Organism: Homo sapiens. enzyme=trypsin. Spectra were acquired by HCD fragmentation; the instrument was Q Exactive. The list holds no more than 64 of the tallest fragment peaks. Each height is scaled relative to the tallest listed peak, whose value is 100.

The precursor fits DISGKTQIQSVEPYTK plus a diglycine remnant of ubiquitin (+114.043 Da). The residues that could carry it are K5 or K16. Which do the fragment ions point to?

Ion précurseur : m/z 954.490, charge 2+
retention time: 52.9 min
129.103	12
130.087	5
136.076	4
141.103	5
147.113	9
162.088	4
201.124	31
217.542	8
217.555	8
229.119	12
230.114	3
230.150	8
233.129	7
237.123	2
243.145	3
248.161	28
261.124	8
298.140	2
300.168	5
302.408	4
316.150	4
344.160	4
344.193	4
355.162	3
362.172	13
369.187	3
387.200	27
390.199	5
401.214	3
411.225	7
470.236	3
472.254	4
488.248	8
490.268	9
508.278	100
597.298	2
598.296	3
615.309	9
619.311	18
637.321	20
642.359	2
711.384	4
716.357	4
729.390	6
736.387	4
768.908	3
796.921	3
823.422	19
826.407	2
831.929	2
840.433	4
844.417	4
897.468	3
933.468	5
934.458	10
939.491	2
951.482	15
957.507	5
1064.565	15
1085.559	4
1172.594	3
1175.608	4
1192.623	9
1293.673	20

A modification at K5 accounts for y2 at 248.161, y4 at 508.278 and y11 at 1293.673, whereas one at K16 does not. The site is K5: DISGK[GG]TQIQSVEPYTK.

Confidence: very high
Assigned peaks:
508.28,y4
201.12,a2
248.16,y2
387.20,int SGK[GG]
1293.67,y11
637.32,y5
823.42,y7
619.31,y5-H2O
951.48,y8
1064.57,y9
362.17,int PYT
229.12,b2
129.10,y1-H2O
934.46,y8-NH3
490.27,y4-H2O
147.11,y1
1192.62,y10
615.31,b5
230.15,y2-H2O
261.12,int PY
488.25,int SGK[GG]T
233.13,int PY-CO
411.23,y3
957.51,b8
300.17,int GK[GG]
130.09,y1-NH3
933.47,y8-H2O
840.43,y14++
736.39,y6
136.08,imm Y
716.36,b6
1085.56,b9
316.15,b3
344.19,int K[GG]T
472.25,int K[GG]TQ
344.16,int PYT-H2O
1175.61,y10-NH3
844.42,b7
401.21,int GK[GG]T
1172.59,b10
230.11,int TQ
369.19,int SGK[GG]-H2O
355.16,b4-H2O
796.92,y13++
831.93,y14-NH3++
826.41,b7-H2O
939.49,b8-H2O
298.14,b3-H2O
597.30,b5-H2O